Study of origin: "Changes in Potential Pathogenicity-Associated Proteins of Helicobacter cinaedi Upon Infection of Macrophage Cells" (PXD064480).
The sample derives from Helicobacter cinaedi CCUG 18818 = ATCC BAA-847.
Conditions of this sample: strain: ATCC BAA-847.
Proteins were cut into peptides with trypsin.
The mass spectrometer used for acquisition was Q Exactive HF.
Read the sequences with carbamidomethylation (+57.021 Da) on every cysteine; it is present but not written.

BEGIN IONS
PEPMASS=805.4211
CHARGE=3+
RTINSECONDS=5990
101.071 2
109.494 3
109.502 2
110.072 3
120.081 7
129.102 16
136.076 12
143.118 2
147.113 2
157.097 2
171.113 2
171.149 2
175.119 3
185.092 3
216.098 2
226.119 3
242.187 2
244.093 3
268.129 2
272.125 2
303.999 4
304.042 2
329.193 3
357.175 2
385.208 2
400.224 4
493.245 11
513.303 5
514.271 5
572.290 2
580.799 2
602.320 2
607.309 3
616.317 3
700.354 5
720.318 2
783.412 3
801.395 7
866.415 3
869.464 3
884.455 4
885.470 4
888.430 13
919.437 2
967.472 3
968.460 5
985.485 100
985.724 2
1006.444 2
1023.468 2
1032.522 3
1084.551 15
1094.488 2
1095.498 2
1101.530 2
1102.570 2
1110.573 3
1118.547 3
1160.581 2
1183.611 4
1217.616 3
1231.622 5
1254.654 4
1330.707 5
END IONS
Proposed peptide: IKN[Deamidated]GVIENYQAVVPSTWNAGPR (95%)
Chemical formula: C108H168N30O33
Precursor error: +1.0 ppm
Explained intensity: 79%
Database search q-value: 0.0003
Protein: Membrane-bound hydrogenase 1 large subunit (hyaB, A0AAI8QGT9)
Species: Helicobacter cinaedi
Marked peaks:
* 175.119 = y1
* 329.193 = y3
* 400.224 = y4
* 514.271 = y5
* 700.354 = y6
* 801.395 = y7
* 888.430 = y8
* 985.485 = y9
* 493.245 = y9++
* 1084.551 = y10
* 1183.611 = y11
* 1254.654 = y12
* 242.187 = b2
* 513.303 = b5
* 869.464 = b8
* 1032.522 = b9
* 1160.581 = b10
* 580.799 = b10++
* 1231.622 = b11
* 616.317 = b11++
* 1330.707 = b12
* 967.472 = y9-H2O
* 968.460 = y9-NH3
* 572.290 = b10-NH3++
* 607.309 = b11-H2O++
* 129.102 = int GV-CO
* 143.118 = int AV-CO
* 157.097 = int GV
* 171.113 = int AV
* 185.092 = int PS
* 216.098 = int EN-CO
* 226.119 = int AGP
* 244.093 = int EN
* 272.125 = int N[Deamidated]GV
* 357.175 = int IEN
* 385.208 = int N[Deamidated]GVI
* 101.071 = Q immonium
* 136.076 = Y immonium